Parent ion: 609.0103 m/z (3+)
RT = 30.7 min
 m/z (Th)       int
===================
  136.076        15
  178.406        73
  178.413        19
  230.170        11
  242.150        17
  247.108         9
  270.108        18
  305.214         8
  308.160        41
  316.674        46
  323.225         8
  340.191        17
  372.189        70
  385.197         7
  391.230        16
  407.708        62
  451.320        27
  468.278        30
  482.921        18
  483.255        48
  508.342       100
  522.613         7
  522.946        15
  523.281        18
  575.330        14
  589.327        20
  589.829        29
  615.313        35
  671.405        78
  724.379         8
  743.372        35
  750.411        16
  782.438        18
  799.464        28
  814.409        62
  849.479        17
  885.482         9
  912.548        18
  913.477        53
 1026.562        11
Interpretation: [+304.2071]-YM[+15.9949]QAVIQYGK[+304.2071] (confidence 99%)
Mods: a TMTpro tag on the N-terminus, oxidation on M2 and a TMTpro tag on K10
Molecular formula: C71[13C]14H135N15[15N]4O22S
Matched intensity: 50%
Measured neutral mass: 1824.009 Da
Residues whose order the peaks leave open: none
Ion assignments: {"y1": 451.320, "y2": 508.342, "y3": 671.405, "y4": 799.464, "y5": 912.548, "b1": 468.278, "b2": 615.313, "b3": 743.372, "b4": 814.409, "b5": 913.477, "b6": 1026.562, "y4-NH3": 782.438, "b4-CH4SO": 750.411, "b5-CH4SO": 849.479, "a5": 885.482, "internal IQ": 242.150, "Imm-Y": 136.076, "intact tag": 305.214}

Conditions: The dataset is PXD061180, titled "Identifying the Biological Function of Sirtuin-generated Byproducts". Source organism: Homo sapiens. Recorded for this sample: strain: HCT116; material: cell lysate; extract: soluble fraction after 48-58 °C heat gradient; multiplexed treatments: water control, O-acetyl-ADP-ribose, ADP-ribose, nicotinamide, NAD, AMP (1 mM each). The peptides come from proteins digested with trypsin. Instrument: Orbitrap Fusion Lumos; fragmentation: HCD.